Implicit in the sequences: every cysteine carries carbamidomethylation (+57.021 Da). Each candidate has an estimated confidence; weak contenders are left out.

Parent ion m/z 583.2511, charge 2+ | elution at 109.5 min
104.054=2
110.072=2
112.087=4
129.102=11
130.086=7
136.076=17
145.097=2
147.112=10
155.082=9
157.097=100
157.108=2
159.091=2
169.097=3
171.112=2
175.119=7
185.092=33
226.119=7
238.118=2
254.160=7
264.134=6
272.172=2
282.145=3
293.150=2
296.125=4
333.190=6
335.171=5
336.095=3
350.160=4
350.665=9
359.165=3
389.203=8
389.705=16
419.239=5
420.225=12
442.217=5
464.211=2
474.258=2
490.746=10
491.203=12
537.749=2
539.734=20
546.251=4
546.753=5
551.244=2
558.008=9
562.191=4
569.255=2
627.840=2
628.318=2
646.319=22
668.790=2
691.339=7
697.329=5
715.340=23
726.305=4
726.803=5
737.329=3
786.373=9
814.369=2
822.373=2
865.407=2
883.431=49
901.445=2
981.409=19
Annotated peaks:
147.112: y1
333.190: y2
420.225: y3
646.319: y5
981.409: y8
491.203: y8^2
539.734: y9^2
185.092: b2
282.145: b3
129.102: y1-H2O
130.086: y1-NH3
715.340: y6-H3PO4
786.373: y7-H3PO4
883.431: y8-H3PO4
442.217: y8-H3PO4^2
490.746: y9-H3PO4^2
264.134: b3-H2O
335.171: b4-H2O
157.097: a2
169.097: int(PA)
336.095: int(PAS[Phospho])
562.191: int(PAS[Phospho]PE)
159.091: immonium W
Proposed sequence: SPPAS[Phospho]PESWK
Estimated confidence: high, 99%
Competing matches: none found
Modified residues: phosphorylation on S5
Chemical formula: C49H73N12O19P
Calculated monoisotopic mass: 1164.4853 Da
Cleavages seen: 7 of 9
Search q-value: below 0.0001
Source protein: Chromosome alignment-maintaining phosphoprotein 1 (CHAMP1, Q96JM3)
Residues: 382-391

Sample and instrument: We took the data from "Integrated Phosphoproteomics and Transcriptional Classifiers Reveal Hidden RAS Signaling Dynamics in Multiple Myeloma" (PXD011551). Taxonomy: Homo sapiens. Recorded for this sample: health: multiple myeloma; strain: MM.1S; extract: phosphopeptide enrichment (Fe3+-IMAC). Protease for the digest: trypsin. Fragmentation by HCD; spectra measured on Q Exactive Plus.